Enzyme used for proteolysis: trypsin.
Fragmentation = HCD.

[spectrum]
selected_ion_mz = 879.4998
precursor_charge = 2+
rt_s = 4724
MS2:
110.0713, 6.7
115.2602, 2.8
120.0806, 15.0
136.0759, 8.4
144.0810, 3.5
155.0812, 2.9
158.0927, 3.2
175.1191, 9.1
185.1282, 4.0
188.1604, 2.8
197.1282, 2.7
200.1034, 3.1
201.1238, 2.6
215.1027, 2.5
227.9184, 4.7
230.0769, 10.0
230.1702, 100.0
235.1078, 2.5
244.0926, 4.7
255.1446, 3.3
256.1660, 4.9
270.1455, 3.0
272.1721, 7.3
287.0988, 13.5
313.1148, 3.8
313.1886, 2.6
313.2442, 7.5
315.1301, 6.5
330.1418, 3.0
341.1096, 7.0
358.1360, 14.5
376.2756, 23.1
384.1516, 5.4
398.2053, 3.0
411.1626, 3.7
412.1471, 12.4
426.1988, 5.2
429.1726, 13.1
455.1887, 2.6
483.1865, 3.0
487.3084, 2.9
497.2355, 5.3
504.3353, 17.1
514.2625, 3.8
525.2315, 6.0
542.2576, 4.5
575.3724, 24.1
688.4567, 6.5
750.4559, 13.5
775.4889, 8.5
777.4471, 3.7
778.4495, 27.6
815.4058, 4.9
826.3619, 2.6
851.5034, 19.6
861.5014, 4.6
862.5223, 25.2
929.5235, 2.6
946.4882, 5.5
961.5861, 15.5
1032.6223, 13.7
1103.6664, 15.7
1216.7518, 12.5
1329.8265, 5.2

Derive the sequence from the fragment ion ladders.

The precursor at m/z 879.4998 with charge 2+ has a neutral mass of 1756.985 Da.

Starting from water plus a proton (19.018), the y series reads from the C-terminus:
y1 376.2756: +357.2578 = K(+229.16)
y2 504.3353: +128.0597 = Q
y3 575.3724: +71.0371 = A
y4 688.4567: +113.0843 = L/I
y5 775.4889: +87.0322 = S
y6 862.5223: +87.0334 = S
y7 961.5861: +99.0638 = V
y8 1032.6223: +71.0362 = A
y9 1103.6664: +71.0441 = A
y10 1216.7518: +113.0854 = L/I
y11 1329.8265: +113.0747 = L/I
Spacing between the final y ion and MH+: 428.17 = a gap (residues unknown)

b-ion ladder, read starting at the N-terminus, from a single proton (1.007):
b2 230.0769: +229.0696 = a gap that fits D + N (order open)
b3 287.0988: +57.0219 = G
b4 358.1360: +71.0372 = A
b5 429.1726: +71.0366 = A
b6 542.2576: +113.0850 = L/I

Combined: (229.0696 Da)GAALLAAVSSLAQK(+229.16). These steps give only the mass of each gap. Each L may be isoleucine.

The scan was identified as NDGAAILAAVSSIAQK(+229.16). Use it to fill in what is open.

The gap of 229.0696 is ND, calculated 229.070.
The whole peptide comes to 1756.989 Da, against 1756.985 measured.

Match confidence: very high
Fragment annotation: 376.2756 -> y1, 504.3353 -> y2, 575.3724 -> y3, 688.4567 -> y4, 775.4889 -> y5, 862.5223 -> y6, 961.5861 -> y7, 1032.6223 -> y8, 1103.6664 -> y9, 1216.7518 -> y10, 1329.8265 -> y11, 230.0769 -> b2, 287.0988 -> b3, 358.1360 -> b4, 429.1726 -> b5, 542.2576 -> b6, 487.3084 -> y2-NH3, 341.1096 -> b4-NH3, 411.1626 -> b5-H2O, 412.1471 -> b5-NH3, 525.2315 -> b6-NH3, 330.1418 -> a4, 514.2625 -> a6, 185.1282 -> int AI, 200.1034 -> int AQ, 201.1238 -> int SI, 244.0926 -> int DGA, 256.1660 -> int AAI, 313.1886 -> int IAQ, 315.1301 -> int DGAA, 230.1702 -> tag ion